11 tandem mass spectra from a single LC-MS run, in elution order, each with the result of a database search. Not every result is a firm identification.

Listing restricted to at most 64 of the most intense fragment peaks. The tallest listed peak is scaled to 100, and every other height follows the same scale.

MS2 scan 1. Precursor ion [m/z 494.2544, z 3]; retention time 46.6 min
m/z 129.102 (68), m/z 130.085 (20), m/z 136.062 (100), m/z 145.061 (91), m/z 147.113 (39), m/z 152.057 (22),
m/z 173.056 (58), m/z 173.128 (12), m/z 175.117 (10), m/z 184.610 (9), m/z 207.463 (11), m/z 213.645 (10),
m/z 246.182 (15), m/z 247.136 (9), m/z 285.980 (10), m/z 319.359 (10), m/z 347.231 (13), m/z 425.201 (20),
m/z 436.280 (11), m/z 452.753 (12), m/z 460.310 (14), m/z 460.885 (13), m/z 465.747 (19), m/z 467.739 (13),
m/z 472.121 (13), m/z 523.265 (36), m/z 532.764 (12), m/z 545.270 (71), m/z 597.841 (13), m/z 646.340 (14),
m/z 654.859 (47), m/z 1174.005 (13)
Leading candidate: no confident match

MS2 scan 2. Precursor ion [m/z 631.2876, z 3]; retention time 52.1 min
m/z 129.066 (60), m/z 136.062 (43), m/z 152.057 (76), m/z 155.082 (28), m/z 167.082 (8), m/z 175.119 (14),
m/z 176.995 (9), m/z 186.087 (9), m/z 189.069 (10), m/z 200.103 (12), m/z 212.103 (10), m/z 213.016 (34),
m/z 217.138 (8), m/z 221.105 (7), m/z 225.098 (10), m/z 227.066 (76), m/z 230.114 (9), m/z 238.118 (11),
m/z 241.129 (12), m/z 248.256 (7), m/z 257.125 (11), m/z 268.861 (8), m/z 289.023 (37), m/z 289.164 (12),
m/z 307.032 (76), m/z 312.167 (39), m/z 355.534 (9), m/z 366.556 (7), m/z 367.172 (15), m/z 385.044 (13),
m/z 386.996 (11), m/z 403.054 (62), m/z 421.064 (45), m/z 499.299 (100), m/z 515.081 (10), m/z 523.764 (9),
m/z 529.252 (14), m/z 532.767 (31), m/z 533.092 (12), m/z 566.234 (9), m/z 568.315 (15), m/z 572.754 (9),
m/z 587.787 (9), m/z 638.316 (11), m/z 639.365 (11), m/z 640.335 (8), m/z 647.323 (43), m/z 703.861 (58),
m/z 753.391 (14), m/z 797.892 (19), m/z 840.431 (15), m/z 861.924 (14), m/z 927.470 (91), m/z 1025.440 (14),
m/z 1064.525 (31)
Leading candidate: AGAGMITQHSSNAS(ph)PINR
ID confidence: 0.99
Chemical formula: C73H123N26O29PS
Theoretical neutral mass: 1890.8408 Da
Marked peaks:
m/z 129.066 (60) "b(2)", m/z 136.062 (43) "?", m/z 152.057 (76) "?", m/z 155.082 (28) "?", m/z 167.082 (8) "?", m/z 175.119 (14) "y(1)",
m/z 176.995 (9) "?", m/z 186.087 (9) "internal NA", m/z 189.069 (10) "internal GM", m/z 200.103 (12) "b(3)", m/z 212.103 (10) "internal TQ-H2O", m/z 213.016 (34) "?",
m/z 217.138 (8) "?", m/z 221.105 (7) "?", m/z 225.098 (10) "internal HS", m/z 227.066 (76) "?", m/z 230.114 (9) "internal TQ", m/z 238.118 (11) "?",
m/z 241.129 (12) "?", m/z 248.256 (7) "?", m/z 257.125 (11) "b(4)", m/z 268.861 (8) "?", m/z 289.023 (37) "?", m/z 289.164 (12) "y(2)",
m/z 307.032 (76) "?", m/z 312.167 (39) "?", m/z 355.534 (9) "?", m/z 366.556 (7) "?", m/z 367.172 (15) "internal TQH", m/z 385.044 (13) "?",
m/z 386.996 (11) "?", m/z 403.054 (62) "?", m/z 421.064 (45) "?", m/z 499.299 (100) "y(4)", m/z 515.081 (10) "?", m/z 523.764 (9) "?",
m/z 529.252 (14) "?", m/z 532.767 (31) "y(10)-H3PO4²⁺", m/z 533.092 (12) "?", m/z 566.234 (9) "?", m/z 568.315 (15) "y(5)-H3PO4", m/z 572.754 (9) "y(10)-H2O²⁺",
m/z 587.787 (9) "?", m/z 638.316 (11) "?", m/z 639.365 (11) "y(6)-H3PO4", m/z 640.335 (8) "?", m/z 647.323 (43) "y(12)-H3PO4²⁺", m/z 703.861 (58) "y(13)-H3PO4²⁺",
m/z 753.391 (14) "y(7)-H3PO4", m/z 797.892 (19) "y(15)-H3PO4²⁺", m/z 840.431 (15) "y(8)-H3PO4", m/z 861.924 (14) "y(17)-H3PO4²⁺", m/z 927.470 (91) "y(9)-H3PO4", m/z 1025.440 (14) "y(9)",
m/z 1064.525 (31) "y(10)-H3PO4"

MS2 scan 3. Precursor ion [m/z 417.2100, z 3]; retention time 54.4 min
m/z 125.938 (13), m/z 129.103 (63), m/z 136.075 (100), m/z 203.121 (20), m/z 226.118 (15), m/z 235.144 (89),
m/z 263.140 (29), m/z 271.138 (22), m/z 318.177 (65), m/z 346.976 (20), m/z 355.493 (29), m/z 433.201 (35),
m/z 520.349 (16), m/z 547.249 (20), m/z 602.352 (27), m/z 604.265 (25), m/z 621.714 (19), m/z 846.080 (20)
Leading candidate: AVFQKENEER
ID confidence: 0.45
Marked peaks:
m/z 125.938 (13) "?", m/z 129.103 (63) "?", m/z 136.075 (100) "?", m/z 203.121 (20) "?", m/z 226.118 (15) "?", m/z 235.144 (89) "?",
m/z 263.140 (29) "?", m/z 271.138 (22) "?", m/z 318.177 (65) "b(3)", m/z 346.976 (20) "?", m/z 355.493 (29) "?", m/z 433.201 (35) "y(3)",
m/z 520.349 (16) "?", m/z 547.249 (20) "y(4)", m/z 602.352 (27) "?", m/z 604.265 (25) "?", m/z 621.714 (19) "?", m/z 846.080 (20) "?"

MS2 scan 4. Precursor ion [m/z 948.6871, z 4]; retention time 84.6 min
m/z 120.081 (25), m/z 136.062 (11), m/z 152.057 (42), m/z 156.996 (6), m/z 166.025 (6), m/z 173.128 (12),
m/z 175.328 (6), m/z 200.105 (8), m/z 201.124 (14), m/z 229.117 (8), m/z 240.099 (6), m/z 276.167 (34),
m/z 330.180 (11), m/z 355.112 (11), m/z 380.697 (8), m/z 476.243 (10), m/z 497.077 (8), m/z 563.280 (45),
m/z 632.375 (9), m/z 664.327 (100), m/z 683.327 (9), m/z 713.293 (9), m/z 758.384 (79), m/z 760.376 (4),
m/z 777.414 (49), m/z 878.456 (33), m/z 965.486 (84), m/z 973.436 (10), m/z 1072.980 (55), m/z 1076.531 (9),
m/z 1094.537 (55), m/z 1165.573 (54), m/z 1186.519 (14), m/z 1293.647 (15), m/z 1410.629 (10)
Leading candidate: LSFASETPLEKEPHS(ph)PADQPEQQAESTLTSAETR
ID confidence: 0.40
Other possibilities: LSFASET(ph)PLEKEPHSPADQPEQQAESTLTSAETR, 0.35; LSFAS(ph)ETPLEKEPHSPADQPEQQAESTLTSAETR, 0.10
Marked peaks (first sequence):
m/z 120.081 (25) "F immonium", m/z 136.062 (11) "?", m/z 152.057 (42) "?", m/z 156.996 (6) "?", m/z 166.025 (6) "?", m/z 173.128 (12) "a(2)",
m/z 175.328 (6) "?", m/z 200.105 (8) "internal QA", m/z 201.124 (14) "b(2)", m/z 229.117 (8) "?", m/z 240.099 (6) "?", m/z 276.167 (34) "y(2)",
m/z 330.180 (11) "b(3)-H2O", m/z 355.112 (11) "?", m/z 380.697 (8) "y(7)-NH3²⁺", m/z 476.243 (10) "y(4)", m/z 497.077 (8) "?", m/z 563.280 (45) "y(5)",
m/z 632.375 (9) "?", m/z 664.327 (100) "y(6)", m/z 683.327 (9) "?", m/z 713.293 (9) "?", m/z 758.384 (79) "?", m/z 760.376 (4) "y(7)-NH3",
m/z 777.414 (49) "y(7)", m/z 878.456 (33) "y(8)", m/z 965.486 (84) "y(9)", m/z 973.436 (10) "?", m/z 1072.980 (55) "b(19)²⁺", m/z 1076.531 (9) "y(10)-H2O",
m/z 1094.537 (55) "y(10)", m/z 1165.573 (54) "y(11)", m/z 1186.519 (14) "?", m/z 1293.647 (15) "y(12)", m/z 1410.629 (10) "?"

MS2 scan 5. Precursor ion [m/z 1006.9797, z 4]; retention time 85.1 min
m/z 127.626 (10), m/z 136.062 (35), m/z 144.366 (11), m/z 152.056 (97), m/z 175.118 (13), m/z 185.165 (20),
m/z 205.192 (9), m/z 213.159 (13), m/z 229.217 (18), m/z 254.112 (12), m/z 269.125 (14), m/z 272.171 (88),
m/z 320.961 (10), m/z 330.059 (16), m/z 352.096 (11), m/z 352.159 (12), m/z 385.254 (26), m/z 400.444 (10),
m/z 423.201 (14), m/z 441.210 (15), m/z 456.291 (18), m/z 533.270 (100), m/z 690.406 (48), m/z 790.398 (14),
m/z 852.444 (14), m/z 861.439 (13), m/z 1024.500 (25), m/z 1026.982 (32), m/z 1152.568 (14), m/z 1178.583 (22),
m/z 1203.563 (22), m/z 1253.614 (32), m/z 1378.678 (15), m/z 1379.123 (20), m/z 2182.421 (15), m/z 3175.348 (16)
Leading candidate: IVVGSSVAPGNTAPSPSSPTS(ph)PTSDATTSLEMNNPHAIPR
ID confidence: 0.20
Other possibilities: IVVGSSVAPGNTAPSPSS(ph)PTSPTSDATTSLEMNNPHAIPR, 0.15
Marked peaks (first sequence):
m/z 127.626 (10) "?", m/z 136.062 (35) "?", m/z 144.366 (11) "?", m/z 152.056 (97) "?", m/z 175.118 (13) "y(1)", m/z 185.165 (20) "a(2)",
m/z 205.192 (9) "?", m/z 213.159 (13) "b(2)", m/z 229.217 (18) "?", m/z 254.112 (12) "?", m/z 269.125 (14) "internal PGN", m/z 272.171 (88) "y(2)",
m/z 320.961 (10) "?", m/z 330.059 (16) "?", m/z 352.096 (11) "?", m/z 352.159 (12) "?", m/z 385.254 (26) "y(3)", m/z 400.444 (10) "?",
m/z 423.201 (14) "?", m/z 441.210 (15) "internal PGNTA", m/z 456.291 (18) "b(5)", m/z 533.270 (100) "?", m/z 690.406 (48) "y(6)", m/z 790.398 (14) "?",
m/z 852.444 (14) "?", m/z 861.439 (13) "?", m/z 1024.500 (25) "?", m/z 1026.982 (32) "?", m/z 1152.568 (14) "?", m/z 1178.583 (22) "y(10)",
m/z 1203.563 (22) "y(23)-H3PO4²⁺", m/z 1253.614 (32) "?", m/z 1378.678 (15) "y(12)", m/z 1379.123 (20) "y(26)-H2O²⁺", m/z 2182.421 (15) "?", m/z 3175.348 (16) "?"

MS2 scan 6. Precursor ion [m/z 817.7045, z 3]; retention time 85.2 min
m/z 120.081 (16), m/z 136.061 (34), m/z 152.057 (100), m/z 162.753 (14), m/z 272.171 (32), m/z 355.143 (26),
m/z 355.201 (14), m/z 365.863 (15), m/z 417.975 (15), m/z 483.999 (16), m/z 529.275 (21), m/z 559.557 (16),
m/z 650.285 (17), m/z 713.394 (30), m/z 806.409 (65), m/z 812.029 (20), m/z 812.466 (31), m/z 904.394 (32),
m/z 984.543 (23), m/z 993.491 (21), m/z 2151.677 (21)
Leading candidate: not identified

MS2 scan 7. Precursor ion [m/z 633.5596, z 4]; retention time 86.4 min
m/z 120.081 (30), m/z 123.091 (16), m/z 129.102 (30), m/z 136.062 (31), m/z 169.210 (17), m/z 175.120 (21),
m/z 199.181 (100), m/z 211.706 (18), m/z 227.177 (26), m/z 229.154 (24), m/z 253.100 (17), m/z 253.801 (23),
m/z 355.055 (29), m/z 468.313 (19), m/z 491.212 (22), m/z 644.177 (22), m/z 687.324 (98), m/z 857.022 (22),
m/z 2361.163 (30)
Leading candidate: no reliable match

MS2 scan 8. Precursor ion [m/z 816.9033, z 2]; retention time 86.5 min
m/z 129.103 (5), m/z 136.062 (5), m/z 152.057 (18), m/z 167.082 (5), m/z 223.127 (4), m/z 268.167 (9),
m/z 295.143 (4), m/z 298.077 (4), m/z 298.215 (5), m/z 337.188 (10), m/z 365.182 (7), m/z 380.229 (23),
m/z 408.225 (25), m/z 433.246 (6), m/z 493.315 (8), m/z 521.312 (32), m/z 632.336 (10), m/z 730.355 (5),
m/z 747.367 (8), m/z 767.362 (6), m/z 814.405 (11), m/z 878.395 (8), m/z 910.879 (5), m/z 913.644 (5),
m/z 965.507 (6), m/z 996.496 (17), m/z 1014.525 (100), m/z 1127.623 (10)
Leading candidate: unidentified

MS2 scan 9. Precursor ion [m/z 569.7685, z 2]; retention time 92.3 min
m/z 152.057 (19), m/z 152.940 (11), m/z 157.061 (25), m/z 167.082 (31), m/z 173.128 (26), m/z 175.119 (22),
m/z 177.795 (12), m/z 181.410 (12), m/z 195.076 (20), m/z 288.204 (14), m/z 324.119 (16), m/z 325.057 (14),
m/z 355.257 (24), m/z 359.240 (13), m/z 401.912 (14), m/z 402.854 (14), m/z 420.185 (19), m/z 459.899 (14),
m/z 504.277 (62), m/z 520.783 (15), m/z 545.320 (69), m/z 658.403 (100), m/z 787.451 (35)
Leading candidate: no confident match

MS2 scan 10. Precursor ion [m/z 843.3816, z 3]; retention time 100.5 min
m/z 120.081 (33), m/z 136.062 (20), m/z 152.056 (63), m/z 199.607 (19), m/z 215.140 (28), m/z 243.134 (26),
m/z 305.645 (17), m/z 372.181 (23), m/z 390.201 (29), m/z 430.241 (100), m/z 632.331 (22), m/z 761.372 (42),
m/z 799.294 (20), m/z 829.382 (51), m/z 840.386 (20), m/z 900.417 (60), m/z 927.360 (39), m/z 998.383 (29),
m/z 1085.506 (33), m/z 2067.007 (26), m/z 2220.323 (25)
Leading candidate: ELFIEEIQAGSQGQAGASDS(ph)PSAR
ID confidence: 0.70
Other possibilities: ELFIEEIQAGSQGQAGAS(ph)DSPSAR, 0.15
Marked peaks (first sequence):
m/z 120.081 (33) "F immonium", m/z 136.062 (20) "?", m/z 152.056 (63) "?", m/z 199.607 (19) "?", m/z 215.140 (28) "a(2)", m/z 243.134 (26) "b(2)",
m/z 305.645 (17) "?", m/z 372.181 (23) "?", m/z 390.201 (29) "b(3)", m/z 430.241 (100) "y(4)", m/z 632.331 (22) "b(5)", m/z 761.372 (42) "b(6)",
m/z 799.294 (20) "y(7)", m/z 829.382 (51) "y(9)-H3PO4", m/z 840.386 (20) "?", m/z 900.417 (60) "y(10)-H3PO4", m/z 927.360 (39) "y(9)", m/z 998.383 (29) "y(10)",
m/z 1085.506 (33) "y(12)-H3PO4", m/z 2067.007 (26) "?", m/z 2220.323 (25) "?"

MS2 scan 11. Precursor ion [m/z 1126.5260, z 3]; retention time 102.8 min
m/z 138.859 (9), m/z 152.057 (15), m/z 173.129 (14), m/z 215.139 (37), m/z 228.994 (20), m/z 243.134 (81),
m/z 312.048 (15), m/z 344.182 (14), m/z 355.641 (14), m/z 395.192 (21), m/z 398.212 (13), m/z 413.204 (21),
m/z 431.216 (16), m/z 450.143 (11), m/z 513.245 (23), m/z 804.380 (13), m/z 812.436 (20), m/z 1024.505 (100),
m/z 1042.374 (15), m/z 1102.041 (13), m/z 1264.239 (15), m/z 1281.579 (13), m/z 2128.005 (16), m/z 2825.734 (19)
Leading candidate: IETSIGQSTVIIDLTEDS(ph)NEQPDSLVDHNK
ID confidence: 0.35
Other possibilities: IETSIGQSTVIIDLT(ph)EDSNEQPDSLVDHNK, 0.20; IETSIGQST(ph)VIIDLTEDSNEQPDSLVDHNK, 0.15; IETSIGQS(ph)TVIIDLTEDSNEQPDSLVDHNK, 0.15
Marked peaks (first sequence):
m/z 138.859 (9) "?", m/z 152.057 (15) "?", m/z 173.129 (14) "?", m/z 215.139 (37) "a(2)", m/z 228.994 (20) "?", m/z 243.134 (81) "b(2)",
m/z 312.048 (15) "?", m/z 344.182 (14) "b(3)", m/z 355.641 (14) "?", m/z 395.192 (21) "?", m/z 398.212 (13) "y(3)", m/z 413.204 (21) "b(4)-H2O",
m/z 431.216 (16) "b(4)", m/z 450.143 (11) "?", m/z 513.245 (23) "y(4)", m/z 804.380 (13) "?", m/z 812.436 (20) "y(7)", m/z 1024.505 (100) "y(9)",
m/z 1042.374 (15) "?", m/z 1102.041 (13) "?", m/z 1264.239 (15) "?", m/z 1281.579 (13) "y(22)²⁺", m/z 2128.005 (16) "b(20)-H3PO4", m/z 2825.734 (19) "?"

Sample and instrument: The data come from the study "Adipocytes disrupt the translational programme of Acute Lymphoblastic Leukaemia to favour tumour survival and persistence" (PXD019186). Taxon: Homo sapiens. The sample: strain: Nalm-6; material: leukaemia cells isolated from co-culture; health: acute lymphoblastic leukaemia; medium: RPMI 1640 with 10% FBS; extract: phosphopeptides (TiO2 enrichment). Proteolysis: trypsin. The mass spectrometer was Q Exactive.